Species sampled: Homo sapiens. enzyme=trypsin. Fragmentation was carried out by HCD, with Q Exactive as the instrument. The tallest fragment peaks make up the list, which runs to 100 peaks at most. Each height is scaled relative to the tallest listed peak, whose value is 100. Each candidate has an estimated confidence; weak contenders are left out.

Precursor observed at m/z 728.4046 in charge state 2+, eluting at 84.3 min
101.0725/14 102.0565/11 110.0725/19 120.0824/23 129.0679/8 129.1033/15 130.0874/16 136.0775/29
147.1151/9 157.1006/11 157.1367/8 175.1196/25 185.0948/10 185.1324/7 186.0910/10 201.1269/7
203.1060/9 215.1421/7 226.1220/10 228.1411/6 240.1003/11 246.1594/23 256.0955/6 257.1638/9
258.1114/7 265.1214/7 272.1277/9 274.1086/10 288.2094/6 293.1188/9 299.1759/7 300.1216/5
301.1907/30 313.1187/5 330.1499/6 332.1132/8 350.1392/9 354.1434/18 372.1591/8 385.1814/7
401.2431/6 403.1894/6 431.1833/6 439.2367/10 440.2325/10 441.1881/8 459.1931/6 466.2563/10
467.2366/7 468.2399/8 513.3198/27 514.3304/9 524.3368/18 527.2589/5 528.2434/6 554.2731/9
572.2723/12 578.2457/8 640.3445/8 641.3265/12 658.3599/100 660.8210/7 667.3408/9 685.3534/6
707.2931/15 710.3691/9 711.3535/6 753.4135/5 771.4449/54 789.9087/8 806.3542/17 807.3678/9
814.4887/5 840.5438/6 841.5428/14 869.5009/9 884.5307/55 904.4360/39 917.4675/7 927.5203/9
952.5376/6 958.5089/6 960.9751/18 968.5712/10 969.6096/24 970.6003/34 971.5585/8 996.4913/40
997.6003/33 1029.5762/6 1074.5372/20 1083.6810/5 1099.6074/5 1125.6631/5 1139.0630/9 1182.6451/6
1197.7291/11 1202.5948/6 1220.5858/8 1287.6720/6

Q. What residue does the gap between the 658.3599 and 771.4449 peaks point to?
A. The interval measures 113.0850 and matches leucine or isoleucine (L/I), residue mass 113.0841.

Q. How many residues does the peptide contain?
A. The peptide is 14 residues long.

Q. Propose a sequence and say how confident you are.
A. DGTGQLLLPLSDAR, secure

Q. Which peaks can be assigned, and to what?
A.
  175.1196 y1
  246.1594 y2
  658.3599 y6
  771.4449 y7
  884.5307 y8
  997.6003 y9
  1125.6631 y10
  274.1086 b3
  459.1931 b5
  572.2723 b6
  685.3534 b7
  431.1833 y4-NH3
  640.3445 y6-H2O
  641.3265 y6-NH3
  753.4135 y7-H2O
  256.0955 b3-H2O
  313.1187 b4-H2O
  554.2731 b6-H2O
  667.3408 b7-H2O
  299.1759 internal-GQL
  101.0725 immonium Q

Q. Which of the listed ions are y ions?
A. y1, y2, y6, y7, y8, y9 and y10.

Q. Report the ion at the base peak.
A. m/z: 658.3599 | Ion: y6 | Description: the last 6 residues (PLSDAR), charge 1+

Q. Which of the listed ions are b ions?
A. b3, b5, b6 and b7.

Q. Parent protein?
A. Plectin (PLEC, Q15149), residues 4005 to 4018.